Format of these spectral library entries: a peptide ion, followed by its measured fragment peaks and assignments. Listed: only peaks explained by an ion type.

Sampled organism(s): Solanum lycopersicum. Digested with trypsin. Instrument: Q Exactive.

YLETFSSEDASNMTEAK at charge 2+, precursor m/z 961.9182
[136.076:49] [Y immonium]
[249.160:92] [a(2)]
[277.155:64] [b(2)]
[448.243:14] [y(4)]
[693.324:14] [y(6)]
[780.354:11] [y(7)]
[851.389:20] [y(8)]
[966.426:21] [y(9)]
[1095.468:18] [y(10)]
[1182.502:43] [y(11)]
[1269.527:100] [y(12)]
[1416.598:15] [y(13)]
[1517.650:35] [y(14)]
P(correct): 99%

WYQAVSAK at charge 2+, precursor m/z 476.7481
[129.102:51] [y(1)-H2O]
[130.087:22] [y(1)-NH3]
[136.076:70] [Y immonium]
[147.113:45] [y(1)]
[159.078:6] [SA internal]
[159.092:100] [W immonium]
[200.104:5] [QA internal]
[200.140:8] [y(2)-H2O]
[218.150:16] [y(2)]
[292.130:15] [YQ internal]
[299.171:5] [QAV internal]
[305.182:40] [y(3)]
[322.156:32] [a(2)]
[350.150:4] [b(2)]
[363.167:20] [YQA internal]
[386.242:5] [y(4)-H2O]
[404.252:19] [y(4)]
[585.337:13] [y(6)-H2O]
[586.319:22] [y(6)-NH3]
[603.350:22] [y(6)]
[766.410:41] [y(7)]
P(correct): 99%